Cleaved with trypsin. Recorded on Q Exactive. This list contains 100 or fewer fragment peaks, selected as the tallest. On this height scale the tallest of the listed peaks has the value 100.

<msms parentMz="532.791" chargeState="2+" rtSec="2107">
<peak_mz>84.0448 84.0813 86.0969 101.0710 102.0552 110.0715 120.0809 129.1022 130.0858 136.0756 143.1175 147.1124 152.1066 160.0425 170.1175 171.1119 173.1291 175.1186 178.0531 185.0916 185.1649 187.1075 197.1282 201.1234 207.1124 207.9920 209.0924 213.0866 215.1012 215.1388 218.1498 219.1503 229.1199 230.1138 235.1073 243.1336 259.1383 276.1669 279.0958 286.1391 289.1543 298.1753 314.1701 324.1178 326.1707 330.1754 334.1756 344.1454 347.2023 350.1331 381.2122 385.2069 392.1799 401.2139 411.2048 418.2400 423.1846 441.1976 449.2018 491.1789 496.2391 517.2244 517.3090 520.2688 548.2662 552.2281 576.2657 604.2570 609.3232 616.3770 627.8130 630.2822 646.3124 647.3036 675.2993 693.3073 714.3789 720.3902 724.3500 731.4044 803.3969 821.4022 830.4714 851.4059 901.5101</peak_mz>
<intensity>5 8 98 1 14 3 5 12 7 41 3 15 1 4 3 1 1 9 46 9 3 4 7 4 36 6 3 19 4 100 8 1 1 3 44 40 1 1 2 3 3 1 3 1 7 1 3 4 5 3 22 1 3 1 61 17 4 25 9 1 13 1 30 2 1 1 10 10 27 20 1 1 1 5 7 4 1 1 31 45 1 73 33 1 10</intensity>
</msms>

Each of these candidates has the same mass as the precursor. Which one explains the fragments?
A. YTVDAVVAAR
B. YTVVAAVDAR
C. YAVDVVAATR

(C)

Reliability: almost certain, 99%
Ions assigned:
Imm-Y 136.0756
y1 175.1186
a2 207.1124
b2 235.1073
y2-NH3 259.1383
y2 276.1669
int(AVD) 286.1391
int(VDV) 314.1701
y3-NH3 330.1754
b3 334.1756
y3 347.2023
int(AVDV) 385.2069
y4-NH3 401.2139
y4 418.2400
b4 449.2018
y5 517.3090
b5 548.2662
y6 616.3770
y7-NH3 714.3789
y7 731.4044
y8 830.4714
y9 901.5101
Further peaks fit a co-eluting peptide: LEPDLDYAK [z=2] - y1 147.1124, y2 218.1498, b2 243.1336, y3 381.2122, y4 496.2391, y5 609.3232, y6 724.3500, y7 821.4022